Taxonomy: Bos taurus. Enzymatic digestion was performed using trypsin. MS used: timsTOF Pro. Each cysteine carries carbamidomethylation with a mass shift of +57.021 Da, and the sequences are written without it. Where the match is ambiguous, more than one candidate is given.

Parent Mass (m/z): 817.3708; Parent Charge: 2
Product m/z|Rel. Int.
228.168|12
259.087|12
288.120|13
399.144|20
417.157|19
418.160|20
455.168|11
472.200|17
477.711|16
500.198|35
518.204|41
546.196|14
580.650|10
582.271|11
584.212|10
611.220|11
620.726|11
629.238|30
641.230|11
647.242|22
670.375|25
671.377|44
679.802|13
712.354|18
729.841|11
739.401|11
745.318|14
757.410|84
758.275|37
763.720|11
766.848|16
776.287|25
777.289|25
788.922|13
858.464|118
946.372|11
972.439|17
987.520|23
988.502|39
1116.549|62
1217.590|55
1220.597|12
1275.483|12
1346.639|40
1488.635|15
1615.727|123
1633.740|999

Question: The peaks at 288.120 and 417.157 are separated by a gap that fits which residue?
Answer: Difference 129.037, in line with glutamate (E) (residue mass 129.043).

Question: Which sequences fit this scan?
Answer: TGEETEETSSSHLVK - 99%

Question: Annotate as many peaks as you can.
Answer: 670.38 (y6), 757.41 (y7 +S), 858.46 (y8 +T), 987.52 (y9 +E), 1116.55 (y10 +E), 1217.59 (y11 +T), 1346.64 (y12 +E), 766.85 (y14 2+ +GE), 288.12 (b3 +TGE), 417.16 (b4 +E), 518.20 (b5 +T), 647.24 (b6 +E), 776.29 (b7 +E), 1275.48 (b12), 228.17 (y2-H2O), 739.40 (y7-H2O), 729.84 (y13-NH3 2+), 399.14 (b4-H2O), 500.20 (b5-H2O), 629.24 (b6-H2O), 758.28 (b7-H2O), 946.37 (b9-H2O), 1633.74 (parent), 777.29 (b7 isotope)